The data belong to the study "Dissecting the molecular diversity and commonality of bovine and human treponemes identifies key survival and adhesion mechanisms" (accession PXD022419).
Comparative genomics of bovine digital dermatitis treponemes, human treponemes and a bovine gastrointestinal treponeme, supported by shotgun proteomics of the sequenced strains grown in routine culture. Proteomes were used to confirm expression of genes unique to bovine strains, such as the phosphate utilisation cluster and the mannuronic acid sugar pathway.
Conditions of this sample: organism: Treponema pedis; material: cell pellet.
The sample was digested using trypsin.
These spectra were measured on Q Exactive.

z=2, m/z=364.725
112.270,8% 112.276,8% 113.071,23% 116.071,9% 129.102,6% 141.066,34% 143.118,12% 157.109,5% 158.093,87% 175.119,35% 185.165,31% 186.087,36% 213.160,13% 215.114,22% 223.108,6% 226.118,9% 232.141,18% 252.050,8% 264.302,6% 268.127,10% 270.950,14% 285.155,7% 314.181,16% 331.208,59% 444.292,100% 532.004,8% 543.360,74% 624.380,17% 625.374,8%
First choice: NAVIVGR
Est. probability: 0.99
Next best: none
PTMs: none
Elemental formula: C31H57N11O9
Calculated mass: 727.4341 Da
Explained intensity: 74%
Cleavages seen: 5 of 6
Protein: Bifunctional protein FolD (folD, S5ZWL1)
Residues the ladder does not order: N1-A2
Peak labels:
112.270,8%[n/a] 112.276,8%[n/a] 113.071,23%[n/a] 116.071,9%[n/a] 129.102,6%[n/a] 141.066,34%[n/a] 143.118,12%[n/a] 157.109,5%[y1-H2O+] 158.093,87%[a2+] 175.119,35%[y1+] 185.165,31%[int. VI-CO] 186.087,36%[b2+] 213.160,13%[int. VI] 215.114,22%[y2-NH3+] 223.108,6%[n/a] 226.118,9%[n/a] 232.141,18%[y2+] 252.050,8%[n/a] 264.302,6%[n/a] 268.127,10%[b3-NH3+] 270.950,14%[n/a] 285.155,7%[b3+] 314.181,16%[y3-NH3+] 331.208,59%[y3+] 444.292,100%[y4+] 532.004,8%[n/a] 543.360,74%[y5+] 624.380,17%[n/a] 625.374,8%[n/a]